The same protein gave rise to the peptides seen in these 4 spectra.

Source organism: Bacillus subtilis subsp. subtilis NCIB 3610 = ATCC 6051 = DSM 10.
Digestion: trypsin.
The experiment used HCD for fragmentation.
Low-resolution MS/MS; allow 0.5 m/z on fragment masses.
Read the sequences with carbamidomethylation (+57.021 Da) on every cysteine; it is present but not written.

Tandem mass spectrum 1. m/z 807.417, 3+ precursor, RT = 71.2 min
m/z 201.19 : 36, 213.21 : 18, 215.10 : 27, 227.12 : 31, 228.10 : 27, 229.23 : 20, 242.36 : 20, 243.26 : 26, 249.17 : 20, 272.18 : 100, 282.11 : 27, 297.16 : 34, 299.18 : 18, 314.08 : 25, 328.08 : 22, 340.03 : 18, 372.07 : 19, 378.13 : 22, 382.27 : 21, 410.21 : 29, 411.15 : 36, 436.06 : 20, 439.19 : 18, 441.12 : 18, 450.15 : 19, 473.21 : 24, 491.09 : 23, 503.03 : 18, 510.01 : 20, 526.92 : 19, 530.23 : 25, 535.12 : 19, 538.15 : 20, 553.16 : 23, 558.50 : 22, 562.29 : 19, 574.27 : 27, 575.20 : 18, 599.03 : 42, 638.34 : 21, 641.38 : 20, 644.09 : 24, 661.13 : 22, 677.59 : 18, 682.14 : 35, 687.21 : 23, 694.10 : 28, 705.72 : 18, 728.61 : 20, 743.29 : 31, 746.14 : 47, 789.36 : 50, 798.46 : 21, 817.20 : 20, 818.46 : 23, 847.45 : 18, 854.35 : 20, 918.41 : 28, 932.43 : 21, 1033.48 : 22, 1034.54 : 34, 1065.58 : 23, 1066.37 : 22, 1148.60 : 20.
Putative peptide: VYDITIIGGGPVGLFTAFYGGM[Oxidation]R
Assignment confidence: 0.99
Fragment assignments:
m/z 201.19 : 36 unknown, 213.21 : 18 unknown, 215.10 : 27 unknown, 227.12 : 31 unknown, 228.10 : 27 unknown, 229.23 : 20 unknown, 242.36 : 20 unknown, 243.26 : 26 unknown, 249.17 : 20 unknown, 272.18 : 100 unknown, 282.11 : 27 unknown, 297.16 : 34 unknown, 299.18 : 18 unknown, 314.08 : 25 unknown, 328.08 : 22 unknown, 340.03 : 18 unknown, 372.07 : 19 unknown, 378.13 : 22 b3, 382.27 : 21 unknown, 410.21 : 29 unknown, 411.15 : 36 unknown, 436.06 : 20 y4, 439.19 : 18 unknown, 441.12 : 18 unknown, 450.15 : 19 unknown, 473.21 : 24 b4-18, 491.09 : 23 b4, 503.03 : 18 unknown, 510.01 : 20 unknown, 526.92 : 19 unknown, 530.23 : 25 unknown, 535.12 : 19 unknown, 538.15 : 20 unknown, 553.16 : 23 unknown, 558.50 : 22 unknown, 562.29 : 19 unknown, 574.27 : 27 unknown, 575.20 : 18 unknown, 599.03 : 42 y5, 638.34 : 21 unknown, 641.38 : 20 unknown, 644.09 : 24 unknown, 661.13 : 22 unknown, 677.59 : 18 unknown, 682.14 : 35 unknown, 687.21 : 23 b6-18, 694.10 : 28 unknown, 705.72 : 18 unknown, 728.61 : 20 unknown, 743.29 : 31 unknown, 746.14 : 47 y6, 789.36 : 50 unknown, 798.46 : 21 unknown, 817.20 : 20 y7, 818.46 : 23 b7, 847.45 : 18 unknown, 854.35 : 20 unknown, 918.41 : 28 y8, 932.43 : 21 b9, 1033.48 : 22 unknown, 1034.54 : 34 unknown, 1065.58 : 23 unknown, 1066.37 : 22 unknown, 1148.60 : 20 unknown.

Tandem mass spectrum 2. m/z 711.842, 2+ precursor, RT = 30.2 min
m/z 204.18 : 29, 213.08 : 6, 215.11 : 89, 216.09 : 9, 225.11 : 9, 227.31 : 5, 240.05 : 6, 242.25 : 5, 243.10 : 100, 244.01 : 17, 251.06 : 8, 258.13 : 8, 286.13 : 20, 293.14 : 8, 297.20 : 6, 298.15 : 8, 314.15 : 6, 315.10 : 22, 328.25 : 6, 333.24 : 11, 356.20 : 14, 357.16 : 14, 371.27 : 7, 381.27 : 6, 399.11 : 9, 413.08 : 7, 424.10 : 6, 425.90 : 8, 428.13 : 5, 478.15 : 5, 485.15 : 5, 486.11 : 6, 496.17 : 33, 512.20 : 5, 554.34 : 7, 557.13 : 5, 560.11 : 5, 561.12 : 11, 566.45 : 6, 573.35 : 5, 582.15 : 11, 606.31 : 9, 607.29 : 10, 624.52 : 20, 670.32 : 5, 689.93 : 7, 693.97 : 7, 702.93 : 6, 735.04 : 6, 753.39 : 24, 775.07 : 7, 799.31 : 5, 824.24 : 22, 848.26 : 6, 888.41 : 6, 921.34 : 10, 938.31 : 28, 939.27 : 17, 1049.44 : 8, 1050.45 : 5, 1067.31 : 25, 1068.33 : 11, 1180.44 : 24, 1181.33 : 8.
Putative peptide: LELENAEQYEGK
Assignment confidence: 0.99
Fragment assignments:
m/z 204.18 : 29 y2, 213.08 : 6 unknown, 215.11 : 89 a2, 216.09 : 9 unknown, 225.11 : 9 b2-18, 227.31 : 5 unknown, 240.05 : 6 unknown, 242.25 : 5 unknown, 243.10 : 100 b2, 244.01 : 17 unknown, 251.06 : 8 unknown, 258.13 : 8 unknown, 286.13 : 20 unknown, 293.14 : 8 unknown, 297.20 : 6 unknown, 298.15 : 8 unknown, 314.15 : 6 unknown, 315.10 : 22 y3-18, 328.25 : 6 a3, 333.24 : 11 y3, 356.20 : 14 b3, 357.16 : 14 unknown, 371.27 : 7 unknown, 381.27 : 6 unknown, 399.11 : 9 unknown, 413.08 : 7 unknown, 424.10 : 6 unknown, 425.90 : 8 unknown, 428.13 : 5 unknown, 478.15 : 5 y4-18, 485.15 : 5 b4, 486.11 : 6 unknown, 496.17 : 33 y4, 512.20 : 5 unknown, 554.34 : 7 unknown, 557.13 : 5 unknown, 560.11 : 5 unknown, 561.12 : 11 unknown, 566.45 : 6 unknown, 573.35 : 5 unknown, 582.15 : 11 b5-17, 606.31 : 9 y5-18, 607.29 : 10 y5-17, 624.52 : 20 y5, 670.32 : 5 b6, 689.93 : 7 unknown, 693.97 : 7 unknown, 702.93 : 6 precursor-18^2, 735.04 : 6 unknown, 753.39 : 24 y6, 775.07 : 7 unknown, 799.31 : 5 b7, 824.24 : 22 y7, 848.26 : 6 unknown, 888.41 : 6 unknown, 921.34 : 10 y8-17, 938.31 : 28 y8, 939.27 : 17 y8+i, 1049.44 : 8 y9-18, 1050.45 : 5 unknown, 1067.31 : 25 y9, 1068.33 : 11 y9+i, 1180.44 : 24 y10, 1181.33 : 8 y10+i.

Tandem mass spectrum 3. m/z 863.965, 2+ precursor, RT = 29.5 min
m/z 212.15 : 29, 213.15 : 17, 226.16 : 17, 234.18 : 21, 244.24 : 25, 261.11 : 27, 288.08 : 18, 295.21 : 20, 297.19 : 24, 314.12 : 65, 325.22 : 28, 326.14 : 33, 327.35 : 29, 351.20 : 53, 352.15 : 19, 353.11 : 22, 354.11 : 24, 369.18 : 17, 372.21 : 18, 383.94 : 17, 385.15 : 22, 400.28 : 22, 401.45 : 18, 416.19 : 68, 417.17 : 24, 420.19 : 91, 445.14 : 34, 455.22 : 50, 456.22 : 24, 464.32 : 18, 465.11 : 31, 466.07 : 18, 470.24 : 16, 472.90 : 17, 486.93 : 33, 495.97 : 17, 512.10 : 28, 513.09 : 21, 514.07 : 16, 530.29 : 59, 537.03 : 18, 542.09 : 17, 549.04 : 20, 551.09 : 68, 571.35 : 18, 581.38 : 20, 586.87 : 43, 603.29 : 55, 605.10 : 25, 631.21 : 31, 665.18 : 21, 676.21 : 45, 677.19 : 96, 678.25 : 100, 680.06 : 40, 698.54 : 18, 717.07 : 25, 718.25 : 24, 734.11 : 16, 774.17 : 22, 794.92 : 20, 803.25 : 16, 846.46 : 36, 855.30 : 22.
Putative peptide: ARVQPLHSTSLFENK
Assignment confidence: 0.90
Fragment assignments:
m/z 212.15 : 29 unknown, 213.15 : 17 unknown, 226.16 : 17 unknown, 234.18 : 21 unknown, 244.24 : 25 unknown, 261.11 : 27 y2, 288.08 : 18 unknown, 295.21 : 20 unknown, 297.19 : 24 unknown, 314.12 : 65 unknown, 325.22 : 28 unknown, 326.14 : 33 unknown, 327.35 : 29 unknown, 351.20 : 53 unknown, 352.15 : 19 unknown, 353.11 : 22 unknown, 354.11 : 24 unknown, 369.18 : 17 unknown, 372.21 : 18 unknown, 383.94 : 17 unknown, 385.15 : 22 unknown, 400.28 : 22 unknown, 401.45 : 18 unknown, 416.19 : 68 unknown, 417.17 : 24 unknown, 420.19 : 91 unknown, 445.14 : 34 unknown, 455.22 : 50 b4, 456.22 : 24 unknown, 464.32 : 18 unknown, 465.11 : 31 unknown, 466.07 : 18 unknown, 470.24 : 16 unknown, 472.90 : 17 unknown, 486.93 : 33 unknown, 495.97 : 17 unknown, 512.10 : 28 unknown, 513.09 : 21 unknown, 514.07 : 16 unknown, 530.29 : 59 unknown, 537.03 : 18 unknown, 542.09 : 17 unknown, 549.04 : 20 unknown, 551.09 : 68 unknown, 571.35 : 18 unknown, 581.38 : 20 unknown, 586.87 : 43 unknown, 603.29 : 55 unknown, 605.10 : 25 unknown, 631.21 : 31 unknown, 665.18 : 21 b6, 676.21 : 45 unknown, 677.19 : 96 unknown, 678.25 : 100 unknown, 680.06 : 40 unknown, 698.54 : 18 unknown, 717.07 : 25 unknown, 718.25 : 24 unknown, 734.11 : 16 unknown, 774.17 : 22 unknown, 794.92 : 20 unknown, 803.25 : 16 unknown, 846.46 : 36 unknown, 855.30 : 22 unknown.

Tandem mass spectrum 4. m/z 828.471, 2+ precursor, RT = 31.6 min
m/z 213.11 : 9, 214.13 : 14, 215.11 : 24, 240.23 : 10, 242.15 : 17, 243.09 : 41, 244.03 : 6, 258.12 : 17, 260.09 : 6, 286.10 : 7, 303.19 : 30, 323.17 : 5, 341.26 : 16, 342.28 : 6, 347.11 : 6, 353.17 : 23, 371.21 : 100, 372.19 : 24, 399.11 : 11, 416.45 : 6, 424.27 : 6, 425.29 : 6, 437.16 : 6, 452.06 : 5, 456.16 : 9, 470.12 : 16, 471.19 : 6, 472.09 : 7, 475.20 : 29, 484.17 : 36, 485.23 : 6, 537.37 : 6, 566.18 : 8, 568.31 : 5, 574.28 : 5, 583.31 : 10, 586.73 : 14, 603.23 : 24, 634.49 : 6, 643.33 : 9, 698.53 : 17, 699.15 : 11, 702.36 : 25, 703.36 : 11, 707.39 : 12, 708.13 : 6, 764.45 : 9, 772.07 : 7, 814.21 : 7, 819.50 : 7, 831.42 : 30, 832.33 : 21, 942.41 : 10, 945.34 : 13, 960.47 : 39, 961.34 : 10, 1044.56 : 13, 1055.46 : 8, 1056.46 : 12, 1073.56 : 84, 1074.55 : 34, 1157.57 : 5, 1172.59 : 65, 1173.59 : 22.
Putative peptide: IEQLVLEEVKGDRK
Assignment confidence: 0.99
Fragment assignments:
m/z 213.11 : 9 unknown, 214.13 : 14 unknown, 215.11 : 24 a2, 240.23 : 10 unknown, 242.15 : 17 unknown, 243.09 : 41 b2, 244.03 : 6 unknown, 258.12 : 17 unknown, 260.09 : 6 unknown, 286.10 : 7 y2-17, 303.19 : 30 y2, 323.17 : 5 unknown, 341.26 : 16 unknown, 342.28 : 6 unknown, 347.11 : 6 unknown, 353.17 : 23 b3-18, 371.21 : 100 b3, 372.19 : 24 b3+i, 399.11 : 11 unknown, 416.45 : 6 unknown, 424.27 : 6 unknown, 425.29 : 6 unknown, 437.16 : 6 unknown, 452.06 : 5 unknown, 456.16 : 9 a4, 470.12 : 16 unknown, 471.19 : 6 unknown, 472.09 : 7 unknown, 475.20 : 29 y4, 484.17 : 36 b4, 485.23 : 6 b4+i, 537.37 : 6 y9^2, 566.18 : 8 b5-17, 568.31 : 5 unknown, 574.28 : 5 unknown, 583.31 : 10 b5, 586.73 : 14 y10^2, 603.23 : 24 y5, 634.49 : 6 unknown, 643.33 : 9 y11^2, 698.53 : 17 y12-18^2, 699.15 : 11 unknown, 702.36 : 25 y6, 703.36 : 11 y6+i, 707.39 : 12 y12^2, 708.13 : 6 unknown, 764.45 : 9 unknown, 772.07 : 7 y13^2, 814.21 : 7 unknown, 819.50 : 7 precursor-18^2, 831.42 : 30 y7, 832.33 : 21 unknown, 942.41 : 10 y8-18, 945.34 : 13 unknown, 960.47 : 39 y8, 961.34 : 10 y8+i, 1044.56 : 13 unknown, 1055.46 : 8 y9-18, 1056.46 : 12 unknown, 1073.56 : 84 y9, 1074.55 : 34 y9+i, 1157.57 : 5 unknown, 1172.59 : 65 y10, 1173.59 : 22 y10+i.

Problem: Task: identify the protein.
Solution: Ferredoxin--NADP reductase 2 (yumC, O05268).

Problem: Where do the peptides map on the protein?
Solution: VYDITIIGGGPVGLFTAFYGGMR (7-29), LELENAEQYEGK (129-140), IEQLVLEEVKGDRK (221-234), ARVQPLHSTSLFENK (318-332).

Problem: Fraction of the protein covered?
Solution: Residue count: 64 covered of 332 total (19%).